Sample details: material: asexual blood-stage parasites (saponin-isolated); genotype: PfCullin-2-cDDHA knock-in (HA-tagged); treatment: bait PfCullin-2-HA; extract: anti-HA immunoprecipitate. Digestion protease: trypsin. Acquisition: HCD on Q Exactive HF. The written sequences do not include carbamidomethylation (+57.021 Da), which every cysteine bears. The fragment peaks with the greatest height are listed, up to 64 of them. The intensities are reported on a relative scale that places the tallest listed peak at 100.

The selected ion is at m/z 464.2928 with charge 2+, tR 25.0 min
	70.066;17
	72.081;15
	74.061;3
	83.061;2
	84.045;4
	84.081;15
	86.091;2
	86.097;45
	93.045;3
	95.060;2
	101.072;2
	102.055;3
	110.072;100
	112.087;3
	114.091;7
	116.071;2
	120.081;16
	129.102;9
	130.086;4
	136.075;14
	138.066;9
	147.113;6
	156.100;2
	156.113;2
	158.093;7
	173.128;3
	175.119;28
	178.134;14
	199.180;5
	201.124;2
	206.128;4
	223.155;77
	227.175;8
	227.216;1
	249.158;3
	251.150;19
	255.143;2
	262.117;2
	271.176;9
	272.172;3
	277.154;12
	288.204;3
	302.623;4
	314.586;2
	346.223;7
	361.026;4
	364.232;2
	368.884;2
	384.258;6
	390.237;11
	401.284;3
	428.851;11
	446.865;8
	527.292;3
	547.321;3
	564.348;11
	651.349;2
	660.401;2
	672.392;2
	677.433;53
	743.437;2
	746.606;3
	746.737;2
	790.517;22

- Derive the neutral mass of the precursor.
  Using (m/z − 1.00728) × 2, the mass is 926.571 Da.

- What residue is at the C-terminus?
  R, that is, arginine.

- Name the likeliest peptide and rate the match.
    HILYLLR (0.99)

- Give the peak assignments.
  * 86.097 = imm(L/I)
* 110.072 = imm(H)
* 112.087 = imm(R-NH3)
* 136.075 = imm(Y)
* 158.093 = y1-NH3
* 175.119 = y1
* 199.180 = internal IL-CO
* 223.155 = a2
* 227.175 = internal IL
* 249.158 = internal LY-CO
* 251.150 = b2
* 255.143 = b4-H2O(2+)
* 271.176 = y2-NH3
* 277.154 = internal LY
* 288.204 = y2
* 346.223 = b3-H2O
* 364.232 = b3
* 384.258 = y3-NH3
* 390.237 = internal ILY
* 401.284 = y3
* 527.292 = b4
* 547.321 = y4-NH3
* 564.348 = y4
* 660.401 = y5-NH3
* 677.433 = y5
* 790.517 = y6

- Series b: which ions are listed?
  b2, b3 and b4.

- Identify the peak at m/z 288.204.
  m/z 288.204 corresponds to y2, i.e. the last 2 residues (LR), charge 1+.